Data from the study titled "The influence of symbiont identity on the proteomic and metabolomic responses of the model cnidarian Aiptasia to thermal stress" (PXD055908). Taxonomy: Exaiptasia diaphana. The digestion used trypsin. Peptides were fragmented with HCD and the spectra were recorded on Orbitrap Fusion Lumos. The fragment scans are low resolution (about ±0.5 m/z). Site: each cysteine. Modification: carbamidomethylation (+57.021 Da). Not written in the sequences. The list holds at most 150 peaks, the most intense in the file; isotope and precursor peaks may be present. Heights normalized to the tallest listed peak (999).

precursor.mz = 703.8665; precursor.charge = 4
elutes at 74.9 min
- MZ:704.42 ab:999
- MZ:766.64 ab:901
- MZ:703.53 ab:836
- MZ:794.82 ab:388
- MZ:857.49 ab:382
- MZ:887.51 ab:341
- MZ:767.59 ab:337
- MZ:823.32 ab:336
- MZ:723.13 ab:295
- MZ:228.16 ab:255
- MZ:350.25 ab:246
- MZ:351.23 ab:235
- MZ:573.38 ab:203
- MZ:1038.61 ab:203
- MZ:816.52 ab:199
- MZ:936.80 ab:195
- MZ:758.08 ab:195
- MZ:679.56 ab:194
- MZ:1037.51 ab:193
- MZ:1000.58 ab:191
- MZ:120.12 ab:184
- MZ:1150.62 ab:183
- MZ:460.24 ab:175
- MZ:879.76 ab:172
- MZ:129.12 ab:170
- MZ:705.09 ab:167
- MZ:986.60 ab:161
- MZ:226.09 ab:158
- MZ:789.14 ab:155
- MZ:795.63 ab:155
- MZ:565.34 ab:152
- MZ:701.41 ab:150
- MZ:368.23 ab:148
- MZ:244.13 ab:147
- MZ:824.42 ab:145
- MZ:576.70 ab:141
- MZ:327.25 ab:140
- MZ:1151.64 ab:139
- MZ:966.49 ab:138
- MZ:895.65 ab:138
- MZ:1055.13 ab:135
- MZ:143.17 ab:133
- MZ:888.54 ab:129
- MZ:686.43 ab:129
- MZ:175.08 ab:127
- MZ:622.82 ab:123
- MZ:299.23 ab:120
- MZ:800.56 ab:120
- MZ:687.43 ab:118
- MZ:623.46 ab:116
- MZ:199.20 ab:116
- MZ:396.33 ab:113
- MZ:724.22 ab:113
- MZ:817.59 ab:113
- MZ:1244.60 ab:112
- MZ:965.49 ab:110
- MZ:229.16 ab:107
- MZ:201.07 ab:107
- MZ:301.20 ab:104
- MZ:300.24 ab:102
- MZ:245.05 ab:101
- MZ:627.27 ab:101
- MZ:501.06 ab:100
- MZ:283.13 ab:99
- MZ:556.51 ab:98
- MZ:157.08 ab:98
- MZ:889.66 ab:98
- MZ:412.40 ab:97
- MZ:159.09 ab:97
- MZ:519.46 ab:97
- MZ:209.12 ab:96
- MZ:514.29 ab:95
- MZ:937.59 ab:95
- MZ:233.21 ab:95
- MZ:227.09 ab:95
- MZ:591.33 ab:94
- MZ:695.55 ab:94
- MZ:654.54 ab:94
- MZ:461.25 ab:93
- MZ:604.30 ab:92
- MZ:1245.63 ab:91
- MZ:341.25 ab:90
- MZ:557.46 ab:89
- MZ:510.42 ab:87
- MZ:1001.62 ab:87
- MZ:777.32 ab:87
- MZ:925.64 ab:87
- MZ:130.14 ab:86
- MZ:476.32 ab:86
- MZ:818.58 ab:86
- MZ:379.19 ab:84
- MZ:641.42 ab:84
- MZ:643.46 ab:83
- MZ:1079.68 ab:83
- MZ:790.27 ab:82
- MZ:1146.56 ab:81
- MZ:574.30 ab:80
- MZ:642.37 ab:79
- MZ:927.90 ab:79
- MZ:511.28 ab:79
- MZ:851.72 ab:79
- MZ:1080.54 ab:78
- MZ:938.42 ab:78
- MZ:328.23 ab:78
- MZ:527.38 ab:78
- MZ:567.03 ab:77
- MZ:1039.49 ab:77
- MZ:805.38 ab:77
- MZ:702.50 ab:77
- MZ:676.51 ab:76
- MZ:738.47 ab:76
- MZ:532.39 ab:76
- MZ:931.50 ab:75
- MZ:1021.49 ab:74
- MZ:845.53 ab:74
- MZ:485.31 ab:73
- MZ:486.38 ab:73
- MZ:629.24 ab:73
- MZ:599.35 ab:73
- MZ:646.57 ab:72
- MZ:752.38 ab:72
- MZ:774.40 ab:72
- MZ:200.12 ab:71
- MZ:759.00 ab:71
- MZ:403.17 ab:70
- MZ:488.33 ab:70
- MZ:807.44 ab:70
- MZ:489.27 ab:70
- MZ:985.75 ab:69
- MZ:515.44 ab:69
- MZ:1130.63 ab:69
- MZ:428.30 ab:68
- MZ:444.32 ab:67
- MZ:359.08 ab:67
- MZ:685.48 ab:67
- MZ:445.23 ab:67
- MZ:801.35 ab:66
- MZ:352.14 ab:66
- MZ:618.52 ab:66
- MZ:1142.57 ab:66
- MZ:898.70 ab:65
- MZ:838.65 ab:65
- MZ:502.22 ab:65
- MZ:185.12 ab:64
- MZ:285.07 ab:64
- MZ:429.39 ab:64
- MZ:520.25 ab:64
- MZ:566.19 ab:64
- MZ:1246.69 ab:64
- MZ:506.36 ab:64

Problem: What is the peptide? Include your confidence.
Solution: ENGIQYHVNLLSSLDELADKLGVER (very high)

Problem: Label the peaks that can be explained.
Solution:
y1-H2O: 157.08
y1: 175.08
b2-H2O: 226.09
b2: 244.13
b3-H2O: 283.13
b3: 301.20
y3: 403.17
y8 2+: 444.32
y4: 460.24
y5: 573.38
y5 iso1: 574.30
b11 2+: 641.42
y12 2+: 679.56
y6: 701.41
y6 iso1: 702.50
y13 2+: 723.13
y14 2+: 766.64
y7: 816.52
y7 iso1: 817.59
y15 2+: 823.32
y23 3+: 857.49
y16 2+: 879.76
y8: 887.51
y8 iso1: 888.54
y17 2+: 936.80
y9: 1000.58
y9 iso1: 1001.62
b9-H2O: 1037.51
b10-H2O: 1150.62
b10-H2O iso1: 1151.64
y11: 1244.60
y11 iso1: 1245.63